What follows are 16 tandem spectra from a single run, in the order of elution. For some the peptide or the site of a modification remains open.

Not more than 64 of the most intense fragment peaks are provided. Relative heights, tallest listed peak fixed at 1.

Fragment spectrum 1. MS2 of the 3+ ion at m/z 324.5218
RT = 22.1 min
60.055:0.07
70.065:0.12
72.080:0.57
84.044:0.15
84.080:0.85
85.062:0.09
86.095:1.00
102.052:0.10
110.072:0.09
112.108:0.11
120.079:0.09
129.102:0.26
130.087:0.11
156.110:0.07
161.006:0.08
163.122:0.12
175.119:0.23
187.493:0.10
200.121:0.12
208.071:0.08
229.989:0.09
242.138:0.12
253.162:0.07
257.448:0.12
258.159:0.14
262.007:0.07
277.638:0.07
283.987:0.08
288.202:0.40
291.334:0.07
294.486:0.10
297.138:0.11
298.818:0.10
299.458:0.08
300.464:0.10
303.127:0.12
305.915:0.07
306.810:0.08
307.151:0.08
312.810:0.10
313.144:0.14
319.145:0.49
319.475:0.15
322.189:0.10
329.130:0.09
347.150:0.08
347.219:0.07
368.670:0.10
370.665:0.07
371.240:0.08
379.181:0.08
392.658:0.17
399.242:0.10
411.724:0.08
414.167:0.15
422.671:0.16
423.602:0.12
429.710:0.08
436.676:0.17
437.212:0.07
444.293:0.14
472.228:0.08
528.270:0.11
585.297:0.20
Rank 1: LREEGVIR 50%
Peak labels: 72.080 is imm(V); 84.044 is imm(E-18); 86.095 is imm(L/I); 175.119 is y1; 200.121 is b3(2+); 253.162 is b2-17; 288.202 is y2; 371.240 is a3; 444.293 is y4; 528.270 is b4; 585.297 is b5

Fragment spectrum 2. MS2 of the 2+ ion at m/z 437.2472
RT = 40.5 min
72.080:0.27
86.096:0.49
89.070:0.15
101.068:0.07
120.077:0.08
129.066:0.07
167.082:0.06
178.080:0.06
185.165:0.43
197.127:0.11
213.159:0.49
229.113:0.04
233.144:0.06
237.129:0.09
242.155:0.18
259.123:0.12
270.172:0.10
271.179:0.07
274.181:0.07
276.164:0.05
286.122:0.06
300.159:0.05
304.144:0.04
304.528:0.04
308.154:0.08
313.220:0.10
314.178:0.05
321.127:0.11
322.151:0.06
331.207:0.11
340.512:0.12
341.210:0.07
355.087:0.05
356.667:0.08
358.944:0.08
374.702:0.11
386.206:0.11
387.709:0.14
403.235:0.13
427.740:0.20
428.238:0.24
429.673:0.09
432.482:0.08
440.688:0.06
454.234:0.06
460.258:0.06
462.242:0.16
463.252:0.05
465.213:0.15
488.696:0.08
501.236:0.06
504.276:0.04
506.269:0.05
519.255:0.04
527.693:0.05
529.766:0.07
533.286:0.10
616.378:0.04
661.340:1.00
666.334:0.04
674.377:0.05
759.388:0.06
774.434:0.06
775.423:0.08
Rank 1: VLGAAMVGR 45%
Peak labels: 72.080 is imm(V); 86.096 is imm(L/I); 129.066 is internal GA; 185.165 is a2; 213.159 is b2; 313.220 is a4; 314.178 is y3-17; 331.207 is y3; 341.210 is b4; 387.709 is y8(2+); 428.238 is parent-18(2+); 462.242 is y4; 533.286 is y5; 661.340 is y7; 774.434 is y8

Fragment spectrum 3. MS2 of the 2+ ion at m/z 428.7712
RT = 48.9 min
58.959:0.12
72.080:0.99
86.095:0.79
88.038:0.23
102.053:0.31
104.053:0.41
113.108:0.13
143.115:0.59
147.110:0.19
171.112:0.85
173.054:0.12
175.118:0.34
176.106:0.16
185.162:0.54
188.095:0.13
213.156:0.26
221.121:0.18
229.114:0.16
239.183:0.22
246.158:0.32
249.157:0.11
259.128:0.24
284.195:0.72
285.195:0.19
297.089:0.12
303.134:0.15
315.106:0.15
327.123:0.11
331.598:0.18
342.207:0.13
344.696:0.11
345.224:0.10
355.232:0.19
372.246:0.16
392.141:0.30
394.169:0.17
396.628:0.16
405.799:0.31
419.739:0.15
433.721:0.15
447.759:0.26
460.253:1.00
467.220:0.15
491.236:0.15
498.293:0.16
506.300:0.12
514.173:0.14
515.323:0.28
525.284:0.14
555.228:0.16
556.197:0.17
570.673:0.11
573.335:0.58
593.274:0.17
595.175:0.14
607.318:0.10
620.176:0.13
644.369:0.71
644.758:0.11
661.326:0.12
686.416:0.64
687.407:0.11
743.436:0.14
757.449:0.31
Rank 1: VALLAVDR 70%
Peak labels: 72.080 is imm(V); 86.095 is imm(L/I); 88.038 is imm(D); 171.112 is b2; 175.118 is y1; 284.195 is b3; 460.253 is y4; 573.335 is y5; 686.416 is y6; 757.449 is y7

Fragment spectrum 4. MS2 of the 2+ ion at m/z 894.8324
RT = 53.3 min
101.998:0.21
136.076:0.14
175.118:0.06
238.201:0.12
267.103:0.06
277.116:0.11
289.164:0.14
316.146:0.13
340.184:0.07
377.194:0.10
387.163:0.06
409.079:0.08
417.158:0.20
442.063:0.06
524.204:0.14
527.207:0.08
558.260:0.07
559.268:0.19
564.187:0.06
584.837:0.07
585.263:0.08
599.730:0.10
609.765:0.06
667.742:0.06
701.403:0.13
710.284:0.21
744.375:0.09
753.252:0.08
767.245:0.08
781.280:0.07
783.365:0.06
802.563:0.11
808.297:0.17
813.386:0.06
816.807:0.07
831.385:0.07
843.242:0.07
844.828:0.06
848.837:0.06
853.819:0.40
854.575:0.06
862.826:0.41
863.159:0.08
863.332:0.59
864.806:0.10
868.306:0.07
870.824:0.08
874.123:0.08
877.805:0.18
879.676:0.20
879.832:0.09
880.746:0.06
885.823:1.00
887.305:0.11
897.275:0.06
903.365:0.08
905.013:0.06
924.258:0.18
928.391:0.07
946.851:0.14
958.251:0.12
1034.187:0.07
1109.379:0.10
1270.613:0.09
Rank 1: not identified

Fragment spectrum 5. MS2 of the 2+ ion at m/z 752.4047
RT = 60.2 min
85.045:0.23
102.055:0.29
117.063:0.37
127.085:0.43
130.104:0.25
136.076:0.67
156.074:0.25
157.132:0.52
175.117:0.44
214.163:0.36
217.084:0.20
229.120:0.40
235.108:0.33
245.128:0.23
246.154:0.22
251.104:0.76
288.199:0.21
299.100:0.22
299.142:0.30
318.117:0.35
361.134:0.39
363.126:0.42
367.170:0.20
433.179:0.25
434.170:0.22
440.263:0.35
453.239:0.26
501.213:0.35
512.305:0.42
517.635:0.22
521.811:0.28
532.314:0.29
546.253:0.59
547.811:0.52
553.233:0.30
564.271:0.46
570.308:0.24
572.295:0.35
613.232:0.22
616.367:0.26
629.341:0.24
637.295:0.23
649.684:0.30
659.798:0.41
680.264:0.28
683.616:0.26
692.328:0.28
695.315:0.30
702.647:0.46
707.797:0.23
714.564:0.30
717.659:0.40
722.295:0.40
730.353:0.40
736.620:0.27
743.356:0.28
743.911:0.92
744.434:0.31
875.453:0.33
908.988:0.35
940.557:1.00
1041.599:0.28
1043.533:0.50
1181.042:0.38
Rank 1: IDYATPVQTQLVR 70%
Peak labels: 136.076 is imm(Y); 175.117 is y1; 229.120 is b2; 512.305 is y9-18(2+); 546.253 is b5-18; 547.811 is y10-18(2+); 564.271 is b5; 616.367 is y5; 629.341 is y11-18(2+); 743.911 is parent-17(2+); 744.434 is y6; 940.557 is y8; 1041.599 is y9

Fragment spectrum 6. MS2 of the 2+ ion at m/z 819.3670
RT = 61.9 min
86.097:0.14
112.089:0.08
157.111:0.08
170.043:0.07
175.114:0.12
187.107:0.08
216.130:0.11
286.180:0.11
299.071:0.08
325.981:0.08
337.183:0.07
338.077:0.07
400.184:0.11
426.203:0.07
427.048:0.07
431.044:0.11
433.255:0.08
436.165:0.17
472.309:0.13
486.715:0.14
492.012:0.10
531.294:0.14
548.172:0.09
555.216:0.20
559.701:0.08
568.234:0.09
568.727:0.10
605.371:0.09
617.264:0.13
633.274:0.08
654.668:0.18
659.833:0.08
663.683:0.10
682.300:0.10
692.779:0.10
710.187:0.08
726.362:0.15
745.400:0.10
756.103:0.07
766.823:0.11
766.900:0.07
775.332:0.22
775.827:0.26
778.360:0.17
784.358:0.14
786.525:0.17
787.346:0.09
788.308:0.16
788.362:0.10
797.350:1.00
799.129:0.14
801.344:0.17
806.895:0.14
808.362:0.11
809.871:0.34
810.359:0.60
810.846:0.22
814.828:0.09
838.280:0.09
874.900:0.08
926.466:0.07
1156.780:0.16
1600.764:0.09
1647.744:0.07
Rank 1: no confident match

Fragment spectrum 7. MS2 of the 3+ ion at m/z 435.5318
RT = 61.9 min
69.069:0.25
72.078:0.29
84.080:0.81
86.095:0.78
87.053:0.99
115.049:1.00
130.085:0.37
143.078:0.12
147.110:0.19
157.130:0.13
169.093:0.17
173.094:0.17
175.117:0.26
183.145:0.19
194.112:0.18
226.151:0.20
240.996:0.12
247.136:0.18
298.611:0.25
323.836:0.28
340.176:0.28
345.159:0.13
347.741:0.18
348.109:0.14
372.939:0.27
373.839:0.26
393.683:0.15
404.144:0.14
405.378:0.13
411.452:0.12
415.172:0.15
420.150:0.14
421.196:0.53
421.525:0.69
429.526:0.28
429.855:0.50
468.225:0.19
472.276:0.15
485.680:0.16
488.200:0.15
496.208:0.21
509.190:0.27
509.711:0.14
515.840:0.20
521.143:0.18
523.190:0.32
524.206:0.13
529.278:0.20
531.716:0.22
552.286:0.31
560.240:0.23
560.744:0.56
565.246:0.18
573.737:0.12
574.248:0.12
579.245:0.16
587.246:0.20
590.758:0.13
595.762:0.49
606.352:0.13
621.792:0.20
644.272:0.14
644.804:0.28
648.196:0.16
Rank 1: unidentified

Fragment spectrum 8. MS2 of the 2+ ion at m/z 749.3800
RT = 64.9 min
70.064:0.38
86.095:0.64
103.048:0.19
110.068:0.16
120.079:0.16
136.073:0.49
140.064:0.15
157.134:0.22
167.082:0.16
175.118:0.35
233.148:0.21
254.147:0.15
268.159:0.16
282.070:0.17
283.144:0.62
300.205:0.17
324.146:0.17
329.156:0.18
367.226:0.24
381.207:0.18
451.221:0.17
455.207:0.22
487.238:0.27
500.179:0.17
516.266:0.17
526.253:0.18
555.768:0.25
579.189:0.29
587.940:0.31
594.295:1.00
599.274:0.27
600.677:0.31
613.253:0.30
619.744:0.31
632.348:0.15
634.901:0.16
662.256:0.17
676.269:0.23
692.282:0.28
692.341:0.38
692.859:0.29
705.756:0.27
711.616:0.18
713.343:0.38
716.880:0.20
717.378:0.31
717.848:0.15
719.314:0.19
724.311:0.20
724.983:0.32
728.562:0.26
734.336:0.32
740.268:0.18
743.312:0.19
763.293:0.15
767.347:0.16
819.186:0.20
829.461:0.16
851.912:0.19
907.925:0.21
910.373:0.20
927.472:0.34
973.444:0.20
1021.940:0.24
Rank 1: unassigned

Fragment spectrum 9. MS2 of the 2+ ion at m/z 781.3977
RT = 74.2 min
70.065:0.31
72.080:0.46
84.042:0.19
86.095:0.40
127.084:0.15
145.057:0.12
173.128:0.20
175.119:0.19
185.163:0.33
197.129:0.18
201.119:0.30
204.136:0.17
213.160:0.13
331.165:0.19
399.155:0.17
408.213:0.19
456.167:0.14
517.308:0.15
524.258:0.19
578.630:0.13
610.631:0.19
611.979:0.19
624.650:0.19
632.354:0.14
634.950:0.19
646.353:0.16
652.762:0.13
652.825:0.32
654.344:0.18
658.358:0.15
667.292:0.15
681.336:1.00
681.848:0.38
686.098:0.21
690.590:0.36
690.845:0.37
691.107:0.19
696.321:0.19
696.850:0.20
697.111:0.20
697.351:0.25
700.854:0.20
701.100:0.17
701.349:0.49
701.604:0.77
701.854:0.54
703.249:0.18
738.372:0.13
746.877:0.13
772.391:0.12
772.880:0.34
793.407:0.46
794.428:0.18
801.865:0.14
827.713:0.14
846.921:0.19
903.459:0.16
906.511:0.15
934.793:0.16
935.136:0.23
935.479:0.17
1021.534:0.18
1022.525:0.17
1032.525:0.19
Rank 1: SLGPDADLFETQIR 98%
Chemical formula: C68H108N18O24; Precursor error: +1.6 ppm; Protein: Phosphoenolpyruvate-protein phosphotransferase (ptsI, I3R4V7); Position in protein: 356-369
Peak labels: 70.065 is imm(P); 86.095 is imm(L/I); 173.128 is a2; 175.119 is y1; 517.308 is y4; 646.353 is y5; 652.825 is y11(2+); 681.336 is y12(2+); 772.391 is parent-18(2+); 772.880 is parent-17(2+); 793.407 is y6; 906.511 is y7; 1021.534 is y8

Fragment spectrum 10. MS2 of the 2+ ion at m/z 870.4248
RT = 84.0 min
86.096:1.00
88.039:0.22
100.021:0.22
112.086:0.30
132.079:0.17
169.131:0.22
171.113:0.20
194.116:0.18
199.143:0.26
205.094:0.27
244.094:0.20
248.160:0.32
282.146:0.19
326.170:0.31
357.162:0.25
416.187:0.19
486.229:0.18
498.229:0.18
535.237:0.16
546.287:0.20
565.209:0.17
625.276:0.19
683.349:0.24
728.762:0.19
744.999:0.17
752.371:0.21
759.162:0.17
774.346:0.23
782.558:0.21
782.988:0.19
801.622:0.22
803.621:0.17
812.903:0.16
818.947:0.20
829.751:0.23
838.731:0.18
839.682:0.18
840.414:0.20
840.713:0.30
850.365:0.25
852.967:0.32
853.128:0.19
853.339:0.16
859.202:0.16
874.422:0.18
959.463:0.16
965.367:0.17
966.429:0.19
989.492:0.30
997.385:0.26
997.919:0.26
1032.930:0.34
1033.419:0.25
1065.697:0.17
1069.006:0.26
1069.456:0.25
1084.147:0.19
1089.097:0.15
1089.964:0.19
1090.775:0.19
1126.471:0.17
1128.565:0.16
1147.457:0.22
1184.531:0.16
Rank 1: none found

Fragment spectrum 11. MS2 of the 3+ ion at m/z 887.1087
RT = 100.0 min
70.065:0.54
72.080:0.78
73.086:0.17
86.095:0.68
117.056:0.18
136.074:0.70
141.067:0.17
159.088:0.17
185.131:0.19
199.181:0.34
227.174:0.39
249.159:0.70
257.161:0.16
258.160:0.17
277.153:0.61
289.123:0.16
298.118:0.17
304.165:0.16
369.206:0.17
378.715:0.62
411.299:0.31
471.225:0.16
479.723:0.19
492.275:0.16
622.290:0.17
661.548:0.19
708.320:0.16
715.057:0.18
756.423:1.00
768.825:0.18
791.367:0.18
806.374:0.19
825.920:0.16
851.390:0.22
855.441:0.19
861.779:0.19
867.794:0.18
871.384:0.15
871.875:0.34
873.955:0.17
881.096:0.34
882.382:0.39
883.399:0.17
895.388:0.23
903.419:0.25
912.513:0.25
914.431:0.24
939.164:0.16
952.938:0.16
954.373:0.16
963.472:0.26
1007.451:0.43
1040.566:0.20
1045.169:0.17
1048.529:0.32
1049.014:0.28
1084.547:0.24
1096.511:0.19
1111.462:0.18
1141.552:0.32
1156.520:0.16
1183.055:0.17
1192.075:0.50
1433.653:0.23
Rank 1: no reliable match

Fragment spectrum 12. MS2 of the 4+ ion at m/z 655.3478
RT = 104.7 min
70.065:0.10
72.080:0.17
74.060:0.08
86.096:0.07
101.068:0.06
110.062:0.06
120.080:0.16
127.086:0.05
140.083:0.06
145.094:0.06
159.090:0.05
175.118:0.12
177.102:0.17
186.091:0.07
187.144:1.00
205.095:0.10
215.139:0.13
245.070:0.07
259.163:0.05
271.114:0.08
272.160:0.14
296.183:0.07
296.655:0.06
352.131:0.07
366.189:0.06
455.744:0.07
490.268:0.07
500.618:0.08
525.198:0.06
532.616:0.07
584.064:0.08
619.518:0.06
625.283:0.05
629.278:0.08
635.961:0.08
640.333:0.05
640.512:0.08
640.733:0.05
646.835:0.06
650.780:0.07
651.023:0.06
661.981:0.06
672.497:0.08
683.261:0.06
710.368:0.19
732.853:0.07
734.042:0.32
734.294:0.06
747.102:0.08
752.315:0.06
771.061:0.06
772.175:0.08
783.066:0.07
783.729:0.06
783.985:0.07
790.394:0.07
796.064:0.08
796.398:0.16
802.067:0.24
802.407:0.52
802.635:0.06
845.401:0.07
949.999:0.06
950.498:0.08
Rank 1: TLGFATEGDIDEVAERLVELERR 75%
Peak labels: 72.080 is imm(V); 74.060 is a1; 86.096 is imm(L/I); 120.080 is imm(F); 175.118 is y1; 177.102 is internal GF-28; 187.144 is a2; 205.095 is internal GF; 215.139 is b2; 272.160 is b3; 490.268 is b5; 710.368 is y18(3+); 734.042 is y19(3+); 783.066 is y20(3+); 802.067 is y21(3+); 802.407 is y21(3+) 13C; 949.999 is y16(2+); 950.498 is y16(2+) 13C

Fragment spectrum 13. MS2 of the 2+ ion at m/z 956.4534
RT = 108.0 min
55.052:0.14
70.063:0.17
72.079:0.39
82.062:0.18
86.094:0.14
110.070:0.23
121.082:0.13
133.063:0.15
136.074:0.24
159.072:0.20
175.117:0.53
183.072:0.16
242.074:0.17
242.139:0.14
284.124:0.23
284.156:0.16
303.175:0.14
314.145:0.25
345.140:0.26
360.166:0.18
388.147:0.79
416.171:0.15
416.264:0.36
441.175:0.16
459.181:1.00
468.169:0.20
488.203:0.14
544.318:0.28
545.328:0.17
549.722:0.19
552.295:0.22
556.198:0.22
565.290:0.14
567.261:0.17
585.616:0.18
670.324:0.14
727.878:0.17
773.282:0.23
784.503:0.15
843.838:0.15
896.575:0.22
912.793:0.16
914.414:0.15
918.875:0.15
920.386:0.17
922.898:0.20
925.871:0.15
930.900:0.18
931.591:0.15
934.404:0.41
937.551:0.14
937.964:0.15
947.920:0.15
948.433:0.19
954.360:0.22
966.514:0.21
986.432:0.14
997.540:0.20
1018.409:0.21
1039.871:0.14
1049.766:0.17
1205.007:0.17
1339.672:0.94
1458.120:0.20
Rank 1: no reliable match

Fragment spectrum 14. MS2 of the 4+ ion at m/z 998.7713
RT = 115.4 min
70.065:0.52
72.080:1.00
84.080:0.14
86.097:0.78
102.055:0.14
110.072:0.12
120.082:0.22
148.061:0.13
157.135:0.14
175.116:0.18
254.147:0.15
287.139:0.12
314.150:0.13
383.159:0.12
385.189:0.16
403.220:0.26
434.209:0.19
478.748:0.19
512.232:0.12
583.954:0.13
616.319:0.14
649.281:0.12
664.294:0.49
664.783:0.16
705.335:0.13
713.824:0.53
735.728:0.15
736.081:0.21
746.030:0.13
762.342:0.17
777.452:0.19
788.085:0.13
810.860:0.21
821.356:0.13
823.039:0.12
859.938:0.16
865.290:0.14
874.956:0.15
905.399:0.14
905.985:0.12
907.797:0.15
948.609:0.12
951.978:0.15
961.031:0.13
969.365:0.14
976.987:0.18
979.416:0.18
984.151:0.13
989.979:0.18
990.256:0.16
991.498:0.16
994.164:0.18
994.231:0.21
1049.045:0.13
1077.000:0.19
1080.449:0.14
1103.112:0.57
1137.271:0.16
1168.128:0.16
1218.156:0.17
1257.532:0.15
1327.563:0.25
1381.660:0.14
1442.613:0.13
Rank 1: EVFEEHGEDIAAVMTEPILANTAIIHPVDGYLQTLR 40%
Peak labels: 70.065 is imm(P); 72.080 is imm(V); 86.097 is imm(L/I); 102.055 is a1; 110.072 is imm(H); 120.082 is imm(F); 175.116 is y1; 664.294 is b12(2+); 713.824 is b13(2+); 905.985 is y16(2+); 994.231 is parent-18(4+); 1103.112 is y20(2+); 1218.156 is y22(2+); 1327.563 is b12

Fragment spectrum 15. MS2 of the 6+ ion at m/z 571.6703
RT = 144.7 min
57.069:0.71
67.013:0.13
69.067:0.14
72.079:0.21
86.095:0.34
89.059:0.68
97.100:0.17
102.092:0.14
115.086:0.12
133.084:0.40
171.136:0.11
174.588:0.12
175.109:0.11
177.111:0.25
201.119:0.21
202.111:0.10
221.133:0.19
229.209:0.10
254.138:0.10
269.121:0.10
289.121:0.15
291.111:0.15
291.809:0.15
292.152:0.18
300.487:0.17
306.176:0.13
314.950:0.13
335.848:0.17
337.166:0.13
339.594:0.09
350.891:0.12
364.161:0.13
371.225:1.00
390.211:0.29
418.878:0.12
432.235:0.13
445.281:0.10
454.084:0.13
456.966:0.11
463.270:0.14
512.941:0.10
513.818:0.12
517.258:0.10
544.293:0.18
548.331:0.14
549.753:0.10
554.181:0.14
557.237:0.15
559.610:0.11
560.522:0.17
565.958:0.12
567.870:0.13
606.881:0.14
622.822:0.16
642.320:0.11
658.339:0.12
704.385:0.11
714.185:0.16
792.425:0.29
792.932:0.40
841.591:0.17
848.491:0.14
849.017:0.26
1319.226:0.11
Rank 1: no reliable match

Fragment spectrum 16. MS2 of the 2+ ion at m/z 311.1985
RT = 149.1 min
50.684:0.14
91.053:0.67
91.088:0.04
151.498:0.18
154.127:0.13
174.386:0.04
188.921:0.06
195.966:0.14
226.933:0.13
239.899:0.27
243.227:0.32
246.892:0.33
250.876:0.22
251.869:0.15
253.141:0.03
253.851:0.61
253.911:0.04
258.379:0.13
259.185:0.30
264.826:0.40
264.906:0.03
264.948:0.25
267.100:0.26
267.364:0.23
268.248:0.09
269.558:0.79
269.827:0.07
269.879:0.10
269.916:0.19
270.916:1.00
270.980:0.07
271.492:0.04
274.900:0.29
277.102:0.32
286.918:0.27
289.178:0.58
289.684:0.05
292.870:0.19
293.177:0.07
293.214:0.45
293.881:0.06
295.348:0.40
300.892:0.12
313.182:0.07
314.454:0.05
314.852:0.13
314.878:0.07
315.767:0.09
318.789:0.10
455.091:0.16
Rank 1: no confident match

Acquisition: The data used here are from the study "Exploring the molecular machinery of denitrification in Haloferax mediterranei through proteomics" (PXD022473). Origin (species): Haloferax mediterranei ATCC 33500. The study characterises the membrane proteome of the haloarchaeon Haloferax mediterranei grown anaerobically with nitrate (denitrifying conditions). Membranes were solubilised with Triton X-100 into micelles, which were enriched for denitrification enzymes by two anion-exchange chromatography steps, and the crude extract and eluates were analysed by LC-MS/MS. The proteins underwent trypsin digestion. Spectra were acquired by CID fragmentation.